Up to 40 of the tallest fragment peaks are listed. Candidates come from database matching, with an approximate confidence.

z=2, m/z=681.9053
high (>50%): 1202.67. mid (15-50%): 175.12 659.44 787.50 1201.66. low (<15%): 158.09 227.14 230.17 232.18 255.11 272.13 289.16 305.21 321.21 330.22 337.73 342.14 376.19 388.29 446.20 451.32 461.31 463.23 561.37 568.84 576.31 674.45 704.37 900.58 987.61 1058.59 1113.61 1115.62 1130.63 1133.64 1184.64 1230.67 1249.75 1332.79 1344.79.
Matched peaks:
  175.12 y1 +R
  289.16 y2 +N
  376.19 y3 +S
  463.23 y4 +S
  576.31 y5 +I
  704.37 y6 +Q
  568.84 y7 2+ +K[TMTpro]
  1249.75 y8 +L
  227.14 b2 +[Acetyl]-AL
  659.44 b3 +K[TMTpro]
  787.50 b4 +Q
  900.58 b5 +I
  987.61 b6 +S
  158.09 y1-NH3
  272.13 y2-NH3
  446.20 y4-NH3
  674.45 internal LK[TMTpro]Q
  305.21 tag ion
Candidates: {"[Acetyl]-ALK[TMTpro]QISSNR": "99%"}
PTMs: acetylation on the N-terminus and a TMTpro tag on K3; Chemical formula: C52[13C]7H104N16[15N]2O18; Calculated monoisotopic mass: 1361.7952 Da; Precursor mass error: +0.7 ppm; Explained intensity: 35%; Bond coverage: 8 of 8; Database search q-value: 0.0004; Protein match: S-formylglutathione hydrolase (Esd, Q9R0P3); Location: 2-10; Protein's organism: Mus musculus; Precursor neutral mass: 1361.796 Da; Order taken from the database: none

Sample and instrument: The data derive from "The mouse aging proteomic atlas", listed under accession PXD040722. Derived from Mus musculus. Sample details: strain: C57BL/6J; genotype: wild type; mixed in run: ages 6, 15, 24 and 30 months. Proteolysis was carried out with trypsin. What were the spectra measured on? Orbitrap Fusion Lumos.